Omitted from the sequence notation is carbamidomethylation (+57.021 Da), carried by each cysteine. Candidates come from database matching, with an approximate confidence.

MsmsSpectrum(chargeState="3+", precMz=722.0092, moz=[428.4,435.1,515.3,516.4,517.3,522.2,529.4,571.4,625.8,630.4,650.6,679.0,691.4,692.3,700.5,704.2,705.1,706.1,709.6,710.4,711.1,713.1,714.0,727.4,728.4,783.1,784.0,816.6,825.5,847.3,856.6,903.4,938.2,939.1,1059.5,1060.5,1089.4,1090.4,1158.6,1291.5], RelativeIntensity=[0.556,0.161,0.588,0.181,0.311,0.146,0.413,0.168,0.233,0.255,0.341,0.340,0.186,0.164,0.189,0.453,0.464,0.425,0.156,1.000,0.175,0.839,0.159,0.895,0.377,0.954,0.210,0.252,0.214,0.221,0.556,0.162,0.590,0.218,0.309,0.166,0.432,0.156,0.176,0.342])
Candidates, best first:
- ECYFHQLESDKPDLNLR, secure, 99%
Mods: only the fixed ones | Theoretical neutral mass: 2163.0055 Da | Cleavages seen: 8 of 16
Ion assignments: 435.1 -> b3-H2O, 515.3 -> y4, 516.4 -> y4 isotope, 529.4 -> y9++, 571.4 -> y14+++, 625.8 -> y15+++, 630.4 -> y5, 650.6 -> y11++, 710.4 -> b11-H2O++ or y6-NH3, 727.4 -> y6, 728.4 -> y6 isotope, 783.1 -> y13++, 816.6 -> b13-H2O++, 825.5 -> b13++, 847.3 -> b6-H2O, 856.6 -> y14++, 938.2 -> y15++

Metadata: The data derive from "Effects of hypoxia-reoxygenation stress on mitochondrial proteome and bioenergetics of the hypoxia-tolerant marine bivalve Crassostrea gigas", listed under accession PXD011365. Sample organism: Magallana gigas. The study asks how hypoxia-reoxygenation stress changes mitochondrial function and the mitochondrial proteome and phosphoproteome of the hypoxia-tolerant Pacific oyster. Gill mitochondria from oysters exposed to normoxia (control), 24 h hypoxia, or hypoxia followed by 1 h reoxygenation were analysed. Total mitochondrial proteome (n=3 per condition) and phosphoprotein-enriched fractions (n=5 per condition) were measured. The sample: material: gill mitochondria; extract: phosphoprotein-enriched mitochondrial proteins. The proteins underwent trypsin digestion. Fragments were measured at unit resolution, so match them within 0.5 m/z.